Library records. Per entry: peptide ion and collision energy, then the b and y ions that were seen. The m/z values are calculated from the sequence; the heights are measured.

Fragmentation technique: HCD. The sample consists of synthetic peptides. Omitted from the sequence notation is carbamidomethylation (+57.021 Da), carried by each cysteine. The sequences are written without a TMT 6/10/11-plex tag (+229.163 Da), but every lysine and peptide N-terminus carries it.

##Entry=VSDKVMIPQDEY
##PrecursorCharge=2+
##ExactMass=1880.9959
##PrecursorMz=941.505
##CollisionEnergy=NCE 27
329.239|6 (b1)
416.271|1 (b2)
531.298|17 (b3)
554.209|2 (y4)
559.836|40 (b6++)
616.378|100 (b7++)
651.262|86 (y5)
664.904|5 (b8++)
728.934|20 (b9++)
764.346|7 (y6)
786.447|75 (b10++)
850.968|48 (b11++)
888.555|5 (b4)
987.624|11 (b5)
1118.664|35 (b6)
1231.748|84 (b7)
1351.713|10 (y9)
1553.772|5 (y11)

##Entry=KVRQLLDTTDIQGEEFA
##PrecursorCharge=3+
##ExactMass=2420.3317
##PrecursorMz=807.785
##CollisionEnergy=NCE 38
237.123|12 (y2)
366.166|1 (y3)
542.374|2 (b5++)
587.428|3 (b1)
598.916|4 (b6++)
656.429|28 (b7++)
706.953|4 (b8++)
757.477|5 (b9++)
814.990|100 (b10++)
871.532|12 (b11++)
935.562|9 (b12++)
964.073|5 (b13++)
1028.594|5 (b14++)
1093.115|2 (b15++)
1311.851|1 (b7)

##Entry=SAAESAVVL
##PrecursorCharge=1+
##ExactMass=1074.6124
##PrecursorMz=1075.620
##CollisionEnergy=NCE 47
231.170|2 (y2)
317.202|97 (b1)
330.239|2 (y3)
388.239|100 (b2)
459.276|67 (b3)
588.319|91 (b4)
675.351|49 (b5)
746.388|7 (b6)

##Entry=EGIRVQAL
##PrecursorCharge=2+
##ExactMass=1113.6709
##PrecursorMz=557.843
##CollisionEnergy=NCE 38
132.102|52 (y1)
203.139|50 (y2)
343.213|94 (b4++)
359.213|42 (b1)
392.748|20 (b5++)
416.234|46 (b2)
456.777|100 (b6++)
492.295|72 (b7++)
529.318|76 (b3)
586.367|16 (y5)
756.473|84 (y7)
784.488|12 (b5)

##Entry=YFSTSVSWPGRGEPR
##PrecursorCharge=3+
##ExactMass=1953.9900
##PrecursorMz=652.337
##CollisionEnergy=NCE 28
175.119|6 (y1)
272.172|100 (y2)
384.709|1 (y7++)
393.234|4 (b1)
458.236|1 (y4)
540.302|1 (b2)
749.388|1 (b11++)
781.889|3 (y14++)
815.414|3 (b5)
842.420|76 (b13++)
914.482|3 (b6)
1001.514|3 (b7)

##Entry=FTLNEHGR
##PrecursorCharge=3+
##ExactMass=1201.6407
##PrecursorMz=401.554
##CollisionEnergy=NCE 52
175.119|45 (y1)
185.103|11 (y3++)
232.140|65 (y2)
369.199|18 (y3)
377.239|100 (b1)
478.286|28 (b2)
498.242|2 (y4)
591.370|2 (b3)
612.285|1 (y5)

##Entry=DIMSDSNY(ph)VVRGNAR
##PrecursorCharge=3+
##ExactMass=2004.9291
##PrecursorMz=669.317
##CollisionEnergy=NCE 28
175.119|14 (y1)
246.156|5 (y2)
287.164|8 (y5++)
336.699|10 (y6++)
345.197|12 (b1)
360.199|2 (y3)
386.233|10 (y7++)
417.220|15 (y4)
458.281|7 (b2)
507.748|3 (y8++)
564.769|2 (y9++)
573.322|1 (y5)
589.322|8 (b3)
608.285|100 (y10++)
665.799|3 (y11++)
676.354|3 (b4)
709.315|5 (y12++)
774.835|5 (y13++)
791.381|34 (b5)
795.365|8 (b11++)
823.876|2 (b12++)
831.377|7 (y14++)
878.413|3 (b6)
880.897|4 (b13++)
916.416|8 (b14++)
992.456|3 (b7)